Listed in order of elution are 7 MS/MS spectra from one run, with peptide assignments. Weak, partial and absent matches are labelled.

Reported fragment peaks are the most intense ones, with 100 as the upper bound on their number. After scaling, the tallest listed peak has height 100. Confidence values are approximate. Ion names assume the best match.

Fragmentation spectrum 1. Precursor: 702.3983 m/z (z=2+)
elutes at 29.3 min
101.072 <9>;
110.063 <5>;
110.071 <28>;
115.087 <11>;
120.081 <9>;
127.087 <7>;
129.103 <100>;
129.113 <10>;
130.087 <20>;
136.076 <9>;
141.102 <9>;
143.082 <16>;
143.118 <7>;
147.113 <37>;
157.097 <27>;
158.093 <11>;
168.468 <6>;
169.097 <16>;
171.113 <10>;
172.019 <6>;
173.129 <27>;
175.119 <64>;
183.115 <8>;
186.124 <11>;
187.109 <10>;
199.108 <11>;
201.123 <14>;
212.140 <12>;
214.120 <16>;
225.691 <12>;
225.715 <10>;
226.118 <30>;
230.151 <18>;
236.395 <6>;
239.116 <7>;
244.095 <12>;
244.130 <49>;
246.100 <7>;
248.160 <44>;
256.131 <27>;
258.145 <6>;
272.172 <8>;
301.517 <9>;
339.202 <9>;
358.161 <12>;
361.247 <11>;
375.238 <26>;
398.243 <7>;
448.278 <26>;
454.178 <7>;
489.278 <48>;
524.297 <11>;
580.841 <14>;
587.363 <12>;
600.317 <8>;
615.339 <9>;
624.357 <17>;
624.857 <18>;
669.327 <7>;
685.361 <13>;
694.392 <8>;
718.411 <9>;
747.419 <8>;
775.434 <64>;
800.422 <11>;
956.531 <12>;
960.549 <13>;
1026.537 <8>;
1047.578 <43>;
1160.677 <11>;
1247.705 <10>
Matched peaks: a2 = 129.103 | y1-NH3 = 130.087 | y1 = 147.113 | b2 = 157.097 | int(VS-H2O) = 169.097 | int(SL-CO) = 173.129 | int(SL-H2O) = 183.115 | int(NV-CO) = 186.124 | int(VS) = 187.109 | int(SL) = 201.123 | int(NV) = 214.120 | b3-H2O = 226.118 | y2-H2O = 230.151 | b3 = 244.130 | y2 = 248.160 | b4-H2O = 339.202 | y3 = 361.247 | y4 = 448.278 | y10^2 = 524.297 | y11^2 = 580.841 | y12-H2O^2 = 615.339 | y12^2 = 624.357 | y12^2 M+1 = 624.857 | y7 = 718.411 | y8 = 775.434 | b10 = 956.531 | y9 = 960.549 | b11-NH3 = 1026.537 | y10 = 1047.578 | y11 = 1160.677 | y12 = 1247.705
Shortlist:
1. GVSLSK(+57.02)GGNVSLTK, 0.75
2. other, 0.25
Neutral mass: 1402.782 Da

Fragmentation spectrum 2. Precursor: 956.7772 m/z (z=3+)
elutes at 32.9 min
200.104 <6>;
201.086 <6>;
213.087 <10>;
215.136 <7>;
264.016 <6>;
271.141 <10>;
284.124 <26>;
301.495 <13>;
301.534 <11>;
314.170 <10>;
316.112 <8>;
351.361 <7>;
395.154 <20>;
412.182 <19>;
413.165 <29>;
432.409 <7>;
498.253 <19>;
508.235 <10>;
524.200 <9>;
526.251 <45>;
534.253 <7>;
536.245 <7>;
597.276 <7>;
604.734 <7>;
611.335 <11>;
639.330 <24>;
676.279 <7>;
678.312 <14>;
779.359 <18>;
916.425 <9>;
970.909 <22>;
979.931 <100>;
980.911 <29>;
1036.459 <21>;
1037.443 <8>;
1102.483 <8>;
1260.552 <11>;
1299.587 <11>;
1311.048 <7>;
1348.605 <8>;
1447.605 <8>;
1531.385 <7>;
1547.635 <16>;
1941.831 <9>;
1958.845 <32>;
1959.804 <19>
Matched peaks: b3 = 271.141 | int(PDA) = 284.124 | int(AEL) = 314.170 | int(DAE) = 316.112 | int(AQPD) = 412.182 | int(PDAE) = 413.165 | int(PDAEL) = 526.251 | y6 = 534.253 | b6-H2O = 536.245 | int(PDAELI) = 639.330 | y8 = 678.312 | y9 = 779.359 | y10 = 916.425 | y21-H2O^2 = 970.909 | y21^2 = 979.931 | y22^2 = 1036.459 | y12 = 1102.483 | y14 = 1260.552 | y21-NH3 = 1941.831 | y21 = 1958.845
Shortlist:
1. AAQPDAELIPAQDTGEGTGEHTGSSGGTGR at M+1, 0.90
Modified residues: none | Matched intensity: 61% | Backbone bonds with an ion: 9 of 29 | Neutral mass: 2867.310 Da (M+1 peak)

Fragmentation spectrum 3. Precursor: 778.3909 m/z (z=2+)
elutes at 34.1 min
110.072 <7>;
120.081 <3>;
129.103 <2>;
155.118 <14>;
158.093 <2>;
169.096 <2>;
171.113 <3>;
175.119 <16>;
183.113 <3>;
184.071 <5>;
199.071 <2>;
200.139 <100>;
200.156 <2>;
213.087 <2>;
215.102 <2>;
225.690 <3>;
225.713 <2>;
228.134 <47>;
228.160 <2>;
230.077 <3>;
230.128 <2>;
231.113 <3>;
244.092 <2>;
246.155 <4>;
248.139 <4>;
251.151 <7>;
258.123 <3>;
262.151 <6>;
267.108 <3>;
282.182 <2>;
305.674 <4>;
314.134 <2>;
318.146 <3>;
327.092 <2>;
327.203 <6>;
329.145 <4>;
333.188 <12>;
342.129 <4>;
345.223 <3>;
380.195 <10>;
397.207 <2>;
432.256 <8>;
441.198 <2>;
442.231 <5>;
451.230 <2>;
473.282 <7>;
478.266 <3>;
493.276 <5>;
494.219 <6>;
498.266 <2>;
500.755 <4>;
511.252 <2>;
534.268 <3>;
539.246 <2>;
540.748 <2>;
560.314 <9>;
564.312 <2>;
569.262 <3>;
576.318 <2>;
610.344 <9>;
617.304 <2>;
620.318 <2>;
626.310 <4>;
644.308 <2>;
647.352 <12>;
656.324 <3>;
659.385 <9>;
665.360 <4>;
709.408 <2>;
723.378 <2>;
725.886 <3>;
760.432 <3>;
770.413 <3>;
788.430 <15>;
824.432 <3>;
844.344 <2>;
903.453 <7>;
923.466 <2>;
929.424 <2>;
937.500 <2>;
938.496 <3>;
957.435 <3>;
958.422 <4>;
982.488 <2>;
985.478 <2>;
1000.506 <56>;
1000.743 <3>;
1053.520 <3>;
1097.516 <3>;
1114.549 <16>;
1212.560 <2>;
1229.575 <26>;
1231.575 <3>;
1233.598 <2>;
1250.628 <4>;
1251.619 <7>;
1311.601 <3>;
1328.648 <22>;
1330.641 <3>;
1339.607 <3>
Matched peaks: y1-NH3 = 158.093 | int(VA) = 171.113 | y1 = 175.119 | a2 = 200.139 | int(PD) = 213.087 | int(VD) = 215.102 | b2 = 228.134 | int(DN) = 230.077 | y2 = 262.151 | b3 = 327.203 | int(VDN) = 329.145 | y3 = 333.188 | int(PDE) = 342.129 | y4 = 432.256 | int(PDEV) = 441.198 | b4 = 442.231 | y9^2 = 500.755 | b5-NH3 = 539.246 | y5 = 560.314 | y6 = 659.385 | y7-H2O = 770.413 | y7 = 788.430 | y8 = 903.453 | y9-H2O = 982.488 | y9 = 1000.506 | y10-NH3 = 1097.516 | y10 = 1114.549 | y11-NH3 = 1212.560 | y11 = 1229.575 | y12 = 1328.648
Shortlist:
1. (+57.02)-GIVDNPDEVQVASR, 0.70
2. other, 0.30
Neutral mass: 1554.767 Da

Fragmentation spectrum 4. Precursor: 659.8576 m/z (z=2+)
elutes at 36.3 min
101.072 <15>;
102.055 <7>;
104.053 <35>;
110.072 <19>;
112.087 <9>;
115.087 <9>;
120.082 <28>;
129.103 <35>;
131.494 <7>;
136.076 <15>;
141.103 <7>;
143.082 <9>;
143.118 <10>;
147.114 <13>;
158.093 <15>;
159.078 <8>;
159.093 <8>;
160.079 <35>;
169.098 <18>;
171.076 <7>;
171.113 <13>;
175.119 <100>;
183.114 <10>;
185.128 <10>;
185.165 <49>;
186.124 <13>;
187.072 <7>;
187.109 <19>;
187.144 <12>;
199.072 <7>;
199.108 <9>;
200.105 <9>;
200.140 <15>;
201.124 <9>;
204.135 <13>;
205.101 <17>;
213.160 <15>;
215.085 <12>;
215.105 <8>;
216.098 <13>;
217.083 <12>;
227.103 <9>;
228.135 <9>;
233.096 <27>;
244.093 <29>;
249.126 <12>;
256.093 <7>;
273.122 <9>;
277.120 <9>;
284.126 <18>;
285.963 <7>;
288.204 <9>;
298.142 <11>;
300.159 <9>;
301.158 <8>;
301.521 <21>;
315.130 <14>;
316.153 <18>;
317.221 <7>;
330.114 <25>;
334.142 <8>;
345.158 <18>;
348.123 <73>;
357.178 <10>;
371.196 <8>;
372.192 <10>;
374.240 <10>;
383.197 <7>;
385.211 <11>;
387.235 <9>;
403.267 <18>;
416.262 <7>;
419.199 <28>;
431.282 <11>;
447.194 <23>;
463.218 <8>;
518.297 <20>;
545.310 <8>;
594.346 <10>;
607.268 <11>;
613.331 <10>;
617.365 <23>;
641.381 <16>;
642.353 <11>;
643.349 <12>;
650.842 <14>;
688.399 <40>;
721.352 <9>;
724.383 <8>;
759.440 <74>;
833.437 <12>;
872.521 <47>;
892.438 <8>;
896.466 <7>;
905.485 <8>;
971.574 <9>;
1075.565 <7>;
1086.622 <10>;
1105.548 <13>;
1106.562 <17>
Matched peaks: immonium M = 104.053 | y1-H2O = 129.103 | y1 = 147.114 | y2-H2O = 200.140 | y2-NH3 = 201.124 | a2 = 205.101 | b2-H2O = 215.085 | b2 = 233.096 | int(TDV-H2O) = 298.142 | int(TDV) = 316.153 | b3-H2O = 330.114 | b3 = 348.123 | int(AAVD) = 357.178 | int(DK(+57.02)A) = 372.192 | y3 = 403.267 | a4 = 419.199 | b4 = 447.194 | y4 = 518.297 | y11^2 = 594.346 | y5 = 617.365 | precursor-H2O^2 = 650.842 | y6 = 688.399 | y7 = 759.440 | y8 = 872.521 | y10 = 1086.622
Shortlist:
1. MTDVIAAVDK(+57.02)AK, 0.65
2. MTDVIAAVDKAK(+57.02), 0.10
3. other, 0.25
The peaks do not settle the modification site.
Neutral mass: 1317.701 Da

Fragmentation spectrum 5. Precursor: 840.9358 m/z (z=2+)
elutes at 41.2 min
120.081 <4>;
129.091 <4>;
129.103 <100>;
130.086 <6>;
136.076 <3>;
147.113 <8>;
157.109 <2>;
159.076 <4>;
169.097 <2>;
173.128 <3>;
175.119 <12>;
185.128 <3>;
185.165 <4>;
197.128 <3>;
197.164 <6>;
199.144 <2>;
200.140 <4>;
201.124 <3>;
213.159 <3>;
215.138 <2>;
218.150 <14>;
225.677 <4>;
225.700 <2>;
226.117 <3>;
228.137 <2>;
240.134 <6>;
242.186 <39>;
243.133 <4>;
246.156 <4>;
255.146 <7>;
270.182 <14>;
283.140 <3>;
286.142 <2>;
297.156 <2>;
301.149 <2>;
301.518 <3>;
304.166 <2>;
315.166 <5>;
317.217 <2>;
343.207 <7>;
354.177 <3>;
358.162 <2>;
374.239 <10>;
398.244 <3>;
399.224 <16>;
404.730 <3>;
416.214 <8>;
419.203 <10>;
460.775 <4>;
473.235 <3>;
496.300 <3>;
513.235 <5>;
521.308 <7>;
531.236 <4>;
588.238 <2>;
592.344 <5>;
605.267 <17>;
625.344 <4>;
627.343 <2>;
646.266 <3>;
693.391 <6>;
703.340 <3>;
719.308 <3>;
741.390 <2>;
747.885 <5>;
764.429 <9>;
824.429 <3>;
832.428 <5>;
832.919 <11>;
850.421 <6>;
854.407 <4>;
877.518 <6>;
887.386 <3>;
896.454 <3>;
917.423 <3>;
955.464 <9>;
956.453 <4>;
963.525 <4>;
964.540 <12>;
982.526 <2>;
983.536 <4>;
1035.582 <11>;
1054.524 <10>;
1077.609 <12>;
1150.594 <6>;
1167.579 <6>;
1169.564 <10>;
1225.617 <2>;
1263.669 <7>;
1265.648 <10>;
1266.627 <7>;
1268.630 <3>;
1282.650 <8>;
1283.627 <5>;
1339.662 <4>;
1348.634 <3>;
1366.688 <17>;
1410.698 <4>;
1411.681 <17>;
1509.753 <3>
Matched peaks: immonium F = 120.081 | y1-H2O = 129.103 | y1-NH3 = 130.086 | y1 = 147.113 | a2 = 159.076 | y2-H2O = 200.140 | y2-NH3 = 201.124 | y2 = 218.150 | b3-H2O = 297.156 | int(FGV) = 304.166 | b3 = 315.166 | y3 = 317.217 | y4 = 374.239 | b4 = 416.214 | b5-H2O = 513.235 | y5 = 521.308 | b5 = 531.236 | y6 = 592.344 | b6 = 646.266 | y7 = 693.391 | y15^2 = 747.885 | y8 = 764.429 | y9 = 877.518 | b9 = 917.423 | y10 = 964.540 | y11 = 1035.582 | y12 = 1150.594 | y13 = 1265.648 | y14 = 1366.688
Shortlist:
1. GEKTDDASLATAFGVAK, 0.90
Modified residues: none | Matched intensity: 42% | Backbone bonds with an ion: 15 of 16 | Neutral mass: 1679.857 Da

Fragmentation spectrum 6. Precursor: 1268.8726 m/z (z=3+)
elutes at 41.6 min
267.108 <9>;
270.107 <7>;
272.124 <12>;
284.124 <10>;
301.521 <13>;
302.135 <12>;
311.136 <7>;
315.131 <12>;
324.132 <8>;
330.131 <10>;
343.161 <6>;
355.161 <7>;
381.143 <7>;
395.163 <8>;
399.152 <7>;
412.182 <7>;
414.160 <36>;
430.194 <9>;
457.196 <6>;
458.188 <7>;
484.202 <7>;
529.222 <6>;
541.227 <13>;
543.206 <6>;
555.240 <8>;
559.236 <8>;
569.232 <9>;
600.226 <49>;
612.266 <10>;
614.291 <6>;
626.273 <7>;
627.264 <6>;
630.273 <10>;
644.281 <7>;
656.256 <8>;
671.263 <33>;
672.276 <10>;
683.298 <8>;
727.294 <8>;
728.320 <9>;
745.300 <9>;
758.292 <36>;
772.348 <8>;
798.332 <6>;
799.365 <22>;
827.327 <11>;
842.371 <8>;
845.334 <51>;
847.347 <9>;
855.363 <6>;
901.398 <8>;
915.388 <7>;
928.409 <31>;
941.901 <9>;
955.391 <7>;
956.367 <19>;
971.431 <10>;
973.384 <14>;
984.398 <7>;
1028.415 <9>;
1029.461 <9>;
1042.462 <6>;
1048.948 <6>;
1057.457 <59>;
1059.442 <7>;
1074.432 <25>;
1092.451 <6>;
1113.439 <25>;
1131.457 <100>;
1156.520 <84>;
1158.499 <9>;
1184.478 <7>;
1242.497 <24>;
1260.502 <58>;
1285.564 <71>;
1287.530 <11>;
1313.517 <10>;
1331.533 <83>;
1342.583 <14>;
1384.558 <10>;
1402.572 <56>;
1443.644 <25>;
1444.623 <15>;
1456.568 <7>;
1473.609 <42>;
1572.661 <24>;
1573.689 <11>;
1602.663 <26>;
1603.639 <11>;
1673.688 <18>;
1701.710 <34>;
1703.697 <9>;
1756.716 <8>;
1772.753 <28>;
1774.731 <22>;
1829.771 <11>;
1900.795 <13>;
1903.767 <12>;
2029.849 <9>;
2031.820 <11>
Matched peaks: int(EH) = 267.108 | int(AEA) = 272.124 | int(AET-H2O) = 284.124 | int(AET) = 302.135 | b3 = 315.131 | int(GEH) = 324.132 | int(EAE) = 330.131 | int(AEAA) = 343.161 | y3 = 414.160 | b10^2 = 529.222 | y4 = 543.206 | y5 = 600.226 | y6 = 671.263 | b7 = 728.320 | y7 = 758.292 | b8 = 799.365 | y8-H2O = 827.327 | b16-H2O^2 = 842.371 | y8 = 845.334 | b18^2 = 915.388 | b9 = 928.409 | b19-H2O^2 = 941.901 | y9-NH3 = 956.367 | y9 = 973.384 | a10 = 1029.461 | b10 = 1057.457 | y10 = 1074.432 | b22-H2O^2 = 1092.451 | y11-H2O = 1113.439 | y11 = 1131.457 | b11 = 1156.520 | y12-H2O = 1242.497 | y12 = 1260.502 | b12 = 1285.564 | y13-H2O = 1313.517 | y13 = 1331.533 | b13 = 1342.583 | y14-H2O = 1384.558 | y14 = 1402.572 | b14 = 1443.644 | y15-NH3 = 1456.568 | y15 = 1473.609 | b15 = 1572.661 | y16 = 1602.663 | y17 = 1673.688 | b16 = 1701.710 | y18-H2O = 1756.716 | b17 = 1772.753 | y18 = 1774.731 | b18 = 1829.771 | b19 = 1900.795 | y19 = 1903.767 | b20 = 2029.849 | y21 = 2031.820
Shortlist:
1. NAEAGREAEEVEGTEEAGAETAEAAAEGTQSSAGEHEE at M+1, 0.99
Modified residues: none | Matched intensity: 78% | Backbone bonds with an ion: 30 of 37 | Neutral mass: 3803.596 Da (M+1 peak)

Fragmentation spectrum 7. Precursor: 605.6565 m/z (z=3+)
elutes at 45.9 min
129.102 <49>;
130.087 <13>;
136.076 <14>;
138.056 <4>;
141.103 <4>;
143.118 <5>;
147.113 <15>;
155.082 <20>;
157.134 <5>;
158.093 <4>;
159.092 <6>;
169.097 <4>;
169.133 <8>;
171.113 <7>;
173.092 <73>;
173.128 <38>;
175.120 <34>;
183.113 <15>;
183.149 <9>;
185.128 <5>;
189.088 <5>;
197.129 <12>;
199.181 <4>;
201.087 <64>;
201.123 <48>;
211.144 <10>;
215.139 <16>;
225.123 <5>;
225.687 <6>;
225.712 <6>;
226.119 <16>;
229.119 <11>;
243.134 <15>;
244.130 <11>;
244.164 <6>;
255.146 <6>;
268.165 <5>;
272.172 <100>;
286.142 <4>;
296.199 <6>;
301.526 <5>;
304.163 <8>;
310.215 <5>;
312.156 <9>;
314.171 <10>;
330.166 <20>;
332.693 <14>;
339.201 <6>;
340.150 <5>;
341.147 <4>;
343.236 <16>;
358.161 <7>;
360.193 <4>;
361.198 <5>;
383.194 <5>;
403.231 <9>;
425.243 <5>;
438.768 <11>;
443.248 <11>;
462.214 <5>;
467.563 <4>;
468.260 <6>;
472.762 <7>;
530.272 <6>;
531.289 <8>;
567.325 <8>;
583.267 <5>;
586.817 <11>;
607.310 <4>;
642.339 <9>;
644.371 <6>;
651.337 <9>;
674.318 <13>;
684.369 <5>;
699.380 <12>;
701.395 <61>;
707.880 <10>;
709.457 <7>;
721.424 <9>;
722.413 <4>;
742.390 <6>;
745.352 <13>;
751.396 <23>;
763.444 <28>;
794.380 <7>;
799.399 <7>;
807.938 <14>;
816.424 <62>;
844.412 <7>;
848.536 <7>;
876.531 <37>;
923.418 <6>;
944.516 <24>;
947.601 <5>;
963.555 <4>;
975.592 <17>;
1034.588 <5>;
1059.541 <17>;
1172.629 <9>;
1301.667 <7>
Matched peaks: y1-NH3 = 158.093 | a2 = 173.092 | y1 = 175.120 | b2 = 201.087 | int(N(+0.98)GL) = 286.142 | y2 = 304.163 | int(EIS-H2O) = 312.156 | b3 = 314.171 | int(EIS) = 330.166 | int(ELD-H2O) = 340.150 | int(ELD) = 358.161 | b4-H2O = 383.194 | y3 = 403.231 | int(EISL) = 443.248 | y8^2 = 472.762 | y9^2 = 530.272 | y4 = 531.289 | y10^2 = 586.817 | y11-H2O^2 = 642.339 | y5 = 644.371 | y11^2 = 651.337 | y6-NH3 = 684.369 | y6 = 701.395 | y12^2 = 707.880 | y13-H2O^2 = 742.390 | y13^2 = 751.396 | y7-NH3 = 799.399 | y14^2 = 807.938 | y7 = 816.424 | y8 = 944.516 | y9 = 1059.541 | y10 = 1172.629 | y11 = 1301.667
Shortlist:
1. AEISLELDKN(+0.98)GLQVER, 0.99
Modified residues: deamidation on N10 | Matched intensity: 41% | Backbone bonds with an ion: 14 of 15 | Species: Streptomyces peucetius | Neutral mass: 1813.948 Da

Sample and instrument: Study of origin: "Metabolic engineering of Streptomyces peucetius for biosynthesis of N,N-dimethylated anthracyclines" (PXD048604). Origin (species): Streptomyces peucetius subsp. caesius. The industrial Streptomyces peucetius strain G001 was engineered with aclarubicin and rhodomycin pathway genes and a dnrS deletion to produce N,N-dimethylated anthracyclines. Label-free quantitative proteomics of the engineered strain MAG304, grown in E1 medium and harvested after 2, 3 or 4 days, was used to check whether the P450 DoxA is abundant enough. Protein digestion was performed with trypsin. The peptide ions were fragmented by HCD; the mass spectrometer was Q Exactive HF.